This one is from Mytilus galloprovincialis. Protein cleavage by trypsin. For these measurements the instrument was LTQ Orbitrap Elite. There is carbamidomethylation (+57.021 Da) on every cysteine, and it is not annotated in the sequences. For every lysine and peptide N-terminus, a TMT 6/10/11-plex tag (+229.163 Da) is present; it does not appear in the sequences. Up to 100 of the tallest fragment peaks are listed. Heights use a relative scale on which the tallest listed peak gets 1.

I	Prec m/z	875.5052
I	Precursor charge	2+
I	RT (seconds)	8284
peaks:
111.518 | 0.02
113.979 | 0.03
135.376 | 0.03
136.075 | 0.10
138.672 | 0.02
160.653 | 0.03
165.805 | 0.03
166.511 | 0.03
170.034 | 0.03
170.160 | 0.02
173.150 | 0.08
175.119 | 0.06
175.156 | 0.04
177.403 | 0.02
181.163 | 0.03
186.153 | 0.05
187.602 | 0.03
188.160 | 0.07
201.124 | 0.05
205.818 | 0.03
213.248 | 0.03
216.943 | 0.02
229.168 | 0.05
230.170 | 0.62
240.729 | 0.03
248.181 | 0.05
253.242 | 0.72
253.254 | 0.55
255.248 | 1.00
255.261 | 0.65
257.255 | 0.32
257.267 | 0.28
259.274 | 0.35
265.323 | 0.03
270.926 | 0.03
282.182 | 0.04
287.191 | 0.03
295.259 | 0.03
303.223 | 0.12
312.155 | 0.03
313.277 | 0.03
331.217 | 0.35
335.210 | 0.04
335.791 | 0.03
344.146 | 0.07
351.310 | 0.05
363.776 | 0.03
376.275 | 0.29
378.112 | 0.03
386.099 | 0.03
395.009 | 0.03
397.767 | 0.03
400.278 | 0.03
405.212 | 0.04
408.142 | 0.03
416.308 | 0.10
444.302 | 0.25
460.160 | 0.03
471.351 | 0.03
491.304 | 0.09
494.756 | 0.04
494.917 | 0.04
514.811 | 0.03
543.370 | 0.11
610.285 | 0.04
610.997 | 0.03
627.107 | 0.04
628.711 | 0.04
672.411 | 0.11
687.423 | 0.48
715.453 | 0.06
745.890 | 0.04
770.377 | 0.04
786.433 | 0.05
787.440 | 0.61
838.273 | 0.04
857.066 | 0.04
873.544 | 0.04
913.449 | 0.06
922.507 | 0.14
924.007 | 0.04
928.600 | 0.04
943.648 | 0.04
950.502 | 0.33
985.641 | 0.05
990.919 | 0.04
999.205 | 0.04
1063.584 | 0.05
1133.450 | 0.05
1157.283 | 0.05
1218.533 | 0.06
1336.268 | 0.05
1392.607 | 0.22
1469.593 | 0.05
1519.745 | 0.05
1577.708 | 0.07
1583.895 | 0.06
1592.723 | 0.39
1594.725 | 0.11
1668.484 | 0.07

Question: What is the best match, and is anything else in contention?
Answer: TIVEDYIPVDK
P(correct): 99%
Could also be: none

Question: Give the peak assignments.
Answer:
230.170 intact tag
787.440 b5
687.423 y4
331.217 b1
950.502 b6
376.275 y1
444.302 b2
922.507 a6
303.223 a1
672.411 b4
543.370 b3
136.075 imm Y
416.308 a2
491.304 y2
344.146 int VED
1063.584 b7
408.142 int EDY
312.155 int PVD

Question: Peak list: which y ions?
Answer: y1, y2 and y4.

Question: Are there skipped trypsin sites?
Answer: No missed sites.